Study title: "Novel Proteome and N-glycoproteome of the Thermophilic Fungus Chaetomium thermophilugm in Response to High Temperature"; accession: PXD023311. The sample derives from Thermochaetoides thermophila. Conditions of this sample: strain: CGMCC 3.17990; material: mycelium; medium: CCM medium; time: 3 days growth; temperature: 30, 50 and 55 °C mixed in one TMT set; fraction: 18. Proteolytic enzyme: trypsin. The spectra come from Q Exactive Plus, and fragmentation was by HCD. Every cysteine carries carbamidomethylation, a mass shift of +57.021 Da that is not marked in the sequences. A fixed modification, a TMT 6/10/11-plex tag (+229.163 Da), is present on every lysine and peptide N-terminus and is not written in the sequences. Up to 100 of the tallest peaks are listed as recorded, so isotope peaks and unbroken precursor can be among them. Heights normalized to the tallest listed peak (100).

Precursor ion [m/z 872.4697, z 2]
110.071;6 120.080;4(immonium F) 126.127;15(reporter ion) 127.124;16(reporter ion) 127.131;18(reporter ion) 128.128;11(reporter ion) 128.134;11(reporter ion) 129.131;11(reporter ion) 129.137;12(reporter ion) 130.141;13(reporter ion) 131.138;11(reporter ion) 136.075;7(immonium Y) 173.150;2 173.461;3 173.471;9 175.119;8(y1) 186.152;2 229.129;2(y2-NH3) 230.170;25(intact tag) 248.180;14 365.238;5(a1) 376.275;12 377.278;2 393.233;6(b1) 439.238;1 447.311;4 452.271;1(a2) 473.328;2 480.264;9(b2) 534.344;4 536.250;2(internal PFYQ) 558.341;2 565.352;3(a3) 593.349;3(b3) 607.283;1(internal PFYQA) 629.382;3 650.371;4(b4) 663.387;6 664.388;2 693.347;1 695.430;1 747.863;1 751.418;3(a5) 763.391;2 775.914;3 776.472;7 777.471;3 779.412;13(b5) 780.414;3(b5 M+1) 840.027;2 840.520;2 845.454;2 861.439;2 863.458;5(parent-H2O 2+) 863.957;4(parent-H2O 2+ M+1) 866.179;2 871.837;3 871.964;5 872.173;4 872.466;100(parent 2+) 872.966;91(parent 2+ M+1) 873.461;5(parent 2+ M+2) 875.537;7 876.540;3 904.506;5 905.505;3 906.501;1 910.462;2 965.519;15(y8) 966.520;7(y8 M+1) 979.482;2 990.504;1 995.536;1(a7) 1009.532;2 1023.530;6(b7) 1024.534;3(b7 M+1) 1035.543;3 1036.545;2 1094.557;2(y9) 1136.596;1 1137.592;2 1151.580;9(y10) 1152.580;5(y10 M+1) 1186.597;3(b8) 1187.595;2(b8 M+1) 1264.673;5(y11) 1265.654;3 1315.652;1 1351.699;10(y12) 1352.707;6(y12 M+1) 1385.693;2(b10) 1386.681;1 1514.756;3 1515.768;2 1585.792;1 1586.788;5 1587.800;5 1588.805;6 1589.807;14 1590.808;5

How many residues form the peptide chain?
The peptide has 13 residues.

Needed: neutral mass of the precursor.
Mass (neutral) 1742.925 Da, computed as (m/z − 1.00728) × 2.

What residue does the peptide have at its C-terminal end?
R = arginine.

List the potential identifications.
YSIGEPFYQAIAR - 99%

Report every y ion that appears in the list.
y1, y8, y9, y10, y11 and y12.

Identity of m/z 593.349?
m/z 593.349 represents b3, namely the first 3 residues (YSI), charge 1+.